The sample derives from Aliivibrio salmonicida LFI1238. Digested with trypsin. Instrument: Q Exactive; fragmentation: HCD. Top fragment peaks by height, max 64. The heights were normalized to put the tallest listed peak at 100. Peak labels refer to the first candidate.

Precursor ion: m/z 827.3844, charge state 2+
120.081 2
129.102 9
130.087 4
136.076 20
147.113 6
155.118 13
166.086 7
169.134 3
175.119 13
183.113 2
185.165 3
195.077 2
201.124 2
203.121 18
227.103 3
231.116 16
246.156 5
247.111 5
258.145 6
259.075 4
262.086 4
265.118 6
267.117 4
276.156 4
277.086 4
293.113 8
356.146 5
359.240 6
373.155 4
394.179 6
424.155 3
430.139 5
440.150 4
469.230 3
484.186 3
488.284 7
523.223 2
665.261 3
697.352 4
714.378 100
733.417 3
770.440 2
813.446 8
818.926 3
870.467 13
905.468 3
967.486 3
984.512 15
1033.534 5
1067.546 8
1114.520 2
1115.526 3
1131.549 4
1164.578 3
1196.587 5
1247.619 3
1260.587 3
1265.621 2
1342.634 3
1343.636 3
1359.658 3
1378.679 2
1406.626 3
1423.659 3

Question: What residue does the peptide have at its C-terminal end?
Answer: R, that is, arginine.

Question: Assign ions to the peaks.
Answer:
| m/z | ion |
|---|---|
| 175.119 | y1 |
| 246.156 | y2 |
| 359.240 | y3 |
| 488.284 | y4 |
| 714.378 | y6 |
| 813.446 | y7 |
| 870.467 | y8 |
| 984.512 | y9 |
| 1131.549 | y10 |
| 1260.587 | y11 |
| 1423.659 | y12 |
| 231.116 | b2 |
| 394.179 | b3 |
| 523.223 | b4 |
| 697.352 | y6-NH3 |
| 967.486 | y9-NH3 |
| 1067.546 | y10-CH4SO |
| 1114.520 | y10-NH3 |
| 1196.587 | y11-CH4SO |
| 1359.658 | y12-CH4SO |
| 1406.626 | y12-NH3 |
| 203.121 | a2 |
| 227.103 | internal PE |
| 259.075 | internal EM(+15.99)-H2O |
| 262.086 | internal M(+15.99)N |
| 265.118 | internal YE-CO |
| 277.086 | internal EM(+15.99) |
| 293.113 | internal YE |
| 356.146 | internal PEE |
| 424.155 | internal MYE |
| 440.150 | internal YEM(+15.99) |
| 469.230 | internal PEEL |
| 136.076 | imm. Y |
| 1115.526 | y10-NH3 isotope |

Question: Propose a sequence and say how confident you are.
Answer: VMYEM(+15.99)NGVPEELAR (very strong, 99%)

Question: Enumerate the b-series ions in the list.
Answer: b2, b3 and b4.

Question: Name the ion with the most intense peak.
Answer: For m/z 714.378, the assignment is y6: the last 6 residues (PEELAR), charge 1+.

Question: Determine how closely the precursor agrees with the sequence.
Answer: The calculated m/z comes out at 827.3842, for an error of +0.3 ppm.